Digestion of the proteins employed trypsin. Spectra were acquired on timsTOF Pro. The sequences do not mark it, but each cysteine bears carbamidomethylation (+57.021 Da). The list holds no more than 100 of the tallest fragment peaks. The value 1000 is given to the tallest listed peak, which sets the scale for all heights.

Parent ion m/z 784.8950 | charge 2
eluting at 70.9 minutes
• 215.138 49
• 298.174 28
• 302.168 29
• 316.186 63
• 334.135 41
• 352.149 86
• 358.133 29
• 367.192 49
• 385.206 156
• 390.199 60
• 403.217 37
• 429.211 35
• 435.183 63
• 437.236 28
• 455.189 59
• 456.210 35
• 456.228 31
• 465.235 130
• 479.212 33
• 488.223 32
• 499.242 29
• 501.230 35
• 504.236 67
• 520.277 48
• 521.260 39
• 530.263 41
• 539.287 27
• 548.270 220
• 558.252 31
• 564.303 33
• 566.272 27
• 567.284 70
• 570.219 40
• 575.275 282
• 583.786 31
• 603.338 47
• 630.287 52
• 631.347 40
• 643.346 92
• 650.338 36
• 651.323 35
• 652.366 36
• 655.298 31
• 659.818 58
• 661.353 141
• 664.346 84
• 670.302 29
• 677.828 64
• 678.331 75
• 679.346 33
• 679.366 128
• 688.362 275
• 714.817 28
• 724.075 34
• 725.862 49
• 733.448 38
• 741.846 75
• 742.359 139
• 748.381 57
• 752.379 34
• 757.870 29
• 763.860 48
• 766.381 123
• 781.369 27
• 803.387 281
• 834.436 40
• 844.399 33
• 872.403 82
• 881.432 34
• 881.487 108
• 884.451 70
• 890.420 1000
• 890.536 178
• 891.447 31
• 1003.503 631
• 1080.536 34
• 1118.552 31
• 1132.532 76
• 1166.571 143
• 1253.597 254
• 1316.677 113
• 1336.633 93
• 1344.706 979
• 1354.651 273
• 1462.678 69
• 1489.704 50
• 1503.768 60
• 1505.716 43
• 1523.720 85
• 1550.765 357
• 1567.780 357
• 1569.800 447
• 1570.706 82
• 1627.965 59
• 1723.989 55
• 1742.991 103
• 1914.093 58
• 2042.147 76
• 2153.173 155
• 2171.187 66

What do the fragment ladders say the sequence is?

The precursor's neutral mass is 1567.775 Da, given m/z 784.8950 and charge 2+.

In the y series, reading runs from the C-terminus and begins at water plus a proton (19.018):
y? 390.199: +371.181 = a gap, not read here
y? 504.236: +114.037 = N
y? 575.275: +71.039 = A
y? 688.362: +113.087 = L/I
y? 803.387: +115.025 = D
y? 890.420: +87.033 = S
y? 1003.503: +113.083 = L/I
y? 1166.571: +163.068 = Y
y? 1253.597: +87.026 = S
y? 1354.651: +101.054 = T
MH+ minus the last y ion: 214.13 = a gap (could be L/I + T, in either order)

b series, N-terminal end first, starting from the mass of a proton (1.007):
b2 215.138: +214.131 = a gap (could be L/I + T, in either order)
b3 316.186: +101.048 = T
b4 403.217: +87.031 = S
b5 566.272: +163.055 = Y
b6 679.366: +113.094 = L/I
b8 881.432: +202.066 = a gap (could be A + M, or D + S, in either order)

Putting the steps together: <gap 214.131>TSYLSDLAN<gap 371.181>. This is not a full sequence. Mass does not tell L from I, so L stands for either.

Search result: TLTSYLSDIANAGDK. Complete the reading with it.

214.131 Da is TL, whose residues add up to 214.132.
371.181 Da is AGDK, whose residues add up to 371.180.
Calculated mass 1567.773 Da; observed 1567.775 Da.

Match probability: 99%
Fragment annotation: b2 215.138 | b3-H2O 298.174 | LTS internal 302.168 | b3 316.186 | TSY internal 352.149 | NAGD internal 358.133 | b4-H2O 385.206 | y4 390.199 | b4 403.217 | LTSY internal 465.235 | YLSD internal 479.212 | y5 504.236 | b5-H2O 548.270 | y6-NH3 558.252 | b5 566.272 | y6 575.275 | y11 2+ 583.786 | b6-H2O 661.353 | y13 2+ 677.828 | y13 2+ isotope 678.331 | b6 679.366 | y7 688.362 | y14-NH3 2+ 725.862 | b7-H2O 748.381 | y8 803.387 | y9-H2O 872.403 | b8 881.432 | y9 890.420 | y10 1003.503 | y11 1166.571 | y12 1253.597 | y13-H2O 1336.633 | y13 1354.651